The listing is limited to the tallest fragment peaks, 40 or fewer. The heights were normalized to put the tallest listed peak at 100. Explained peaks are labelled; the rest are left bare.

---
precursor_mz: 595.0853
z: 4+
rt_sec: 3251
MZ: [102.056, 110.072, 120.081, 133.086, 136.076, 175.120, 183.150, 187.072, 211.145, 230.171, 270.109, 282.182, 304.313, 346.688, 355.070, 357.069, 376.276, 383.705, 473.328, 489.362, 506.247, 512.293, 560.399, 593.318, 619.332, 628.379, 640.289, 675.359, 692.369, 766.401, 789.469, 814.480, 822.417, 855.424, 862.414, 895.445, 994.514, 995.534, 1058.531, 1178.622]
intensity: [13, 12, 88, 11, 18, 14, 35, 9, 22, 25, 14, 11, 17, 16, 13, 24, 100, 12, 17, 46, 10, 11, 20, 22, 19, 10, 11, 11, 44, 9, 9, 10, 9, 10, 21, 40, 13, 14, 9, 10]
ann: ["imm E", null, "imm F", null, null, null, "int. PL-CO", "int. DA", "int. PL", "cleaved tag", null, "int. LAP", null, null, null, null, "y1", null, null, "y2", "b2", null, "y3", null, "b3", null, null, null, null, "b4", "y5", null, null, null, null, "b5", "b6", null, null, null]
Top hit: (+229.16)-EM(+15.99)IFEVLAPLAENDAIK(+229.16)
Probability correct: 0.99
Alternatives: -
Precursor mass error: +4.4 ppm | Matched intensity: 57% | Backbone bonds with an ion: 9 of 16 | Taxon: Rattus norvegicus

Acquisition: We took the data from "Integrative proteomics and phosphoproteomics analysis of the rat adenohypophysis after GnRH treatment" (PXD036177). Species: Rattus norvegicus. Sample conditions: material: adenohypophysis; multiplexed conditions: negative control and GnRH (gonadorelin) treated. Protease for the digest: trypsin. The instrument in this experiment was Q Exactive HF; ions were fragmented by HCD.